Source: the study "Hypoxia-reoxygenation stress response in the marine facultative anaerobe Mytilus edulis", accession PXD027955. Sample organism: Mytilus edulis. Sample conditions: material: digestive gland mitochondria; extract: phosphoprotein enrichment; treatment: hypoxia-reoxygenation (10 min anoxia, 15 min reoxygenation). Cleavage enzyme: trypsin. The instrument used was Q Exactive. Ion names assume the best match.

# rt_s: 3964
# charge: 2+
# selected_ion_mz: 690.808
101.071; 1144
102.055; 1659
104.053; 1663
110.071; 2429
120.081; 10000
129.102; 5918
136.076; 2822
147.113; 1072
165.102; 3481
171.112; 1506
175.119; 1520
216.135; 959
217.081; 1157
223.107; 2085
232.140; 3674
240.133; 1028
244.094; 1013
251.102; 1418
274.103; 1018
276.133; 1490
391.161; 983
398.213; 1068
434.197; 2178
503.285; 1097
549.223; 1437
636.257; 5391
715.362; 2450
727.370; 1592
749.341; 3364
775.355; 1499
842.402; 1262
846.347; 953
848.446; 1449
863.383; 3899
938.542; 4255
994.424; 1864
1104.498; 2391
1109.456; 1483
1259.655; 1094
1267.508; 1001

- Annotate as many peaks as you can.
  175.119: y1 +R, 232.140: y2 +G, 434.197: y4 +SD, 549.223: y5 +D, 636.257: y6 +S, 749.341: y7 +L, 863.383: y8 +N, 994.424: y9 +M, 1109.456: y10 +D, 1267.508: y12 +GT, 171.112: b2 +LG, 274.103: int(GTD), 104.053: imm M

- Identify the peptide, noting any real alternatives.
  LGTDMNLSDSDGR (confidence 0.99)

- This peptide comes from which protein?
  Uncharacterized protein (MEDL_69058, A0A8S3VLH6), residues 495 to 507.